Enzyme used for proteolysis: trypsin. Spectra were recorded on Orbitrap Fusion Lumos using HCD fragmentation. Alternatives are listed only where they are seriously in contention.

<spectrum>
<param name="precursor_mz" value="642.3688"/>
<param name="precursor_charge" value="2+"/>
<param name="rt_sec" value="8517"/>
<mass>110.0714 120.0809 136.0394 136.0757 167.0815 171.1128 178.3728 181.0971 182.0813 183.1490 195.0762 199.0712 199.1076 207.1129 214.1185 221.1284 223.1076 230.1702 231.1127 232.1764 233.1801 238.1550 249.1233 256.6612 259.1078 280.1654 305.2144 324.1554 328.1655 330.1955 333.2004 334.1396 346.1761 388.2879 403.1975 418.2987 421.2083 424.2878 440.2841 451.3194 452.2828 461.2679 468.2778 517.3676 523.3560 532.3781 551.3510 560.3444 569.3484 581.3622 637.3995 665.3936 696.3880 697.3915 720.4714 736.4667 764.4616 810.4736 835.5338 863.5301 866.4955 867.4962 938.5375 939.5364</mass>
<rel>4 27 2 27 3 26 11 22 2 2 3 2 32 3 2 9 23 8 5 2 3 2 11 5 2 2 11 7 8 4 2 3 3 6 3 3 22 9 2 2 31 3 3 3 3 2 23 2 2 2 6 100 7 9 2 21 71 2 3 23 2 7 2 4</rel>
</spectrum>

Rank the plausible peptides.
[+304.2071]-FVNVVPTFG [near certain]

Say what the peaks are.
665.3936 b3, 764.4616 b4, 199.1076 int(PT), 452.2828 b1, 120.0809 Imm-F, 171.1128 int(PT-28), 551.3510 b2, 863.5301 b5, 223.1076 y2, 421.2083 y4, 181.0971 int(PT-18), 736.4667 a4, 249.1233 int(TF), 305.2144 tag ion, 424.2878 a1, 221.1284 int(TF-28), 328.1655 int(PTF-18), 324.1554 y3, 637.3995 a3, 231.1127 int(TF-18), 835.5338 a5, 403.1975 y4-18, 346.1761 int(PTF), 523.3560 a2, 214.1185 int(VN)

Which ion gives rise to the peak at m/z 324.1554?
That's y3 at m/z 324.1554, in other words the last 3 residues (TFG), charge 1+.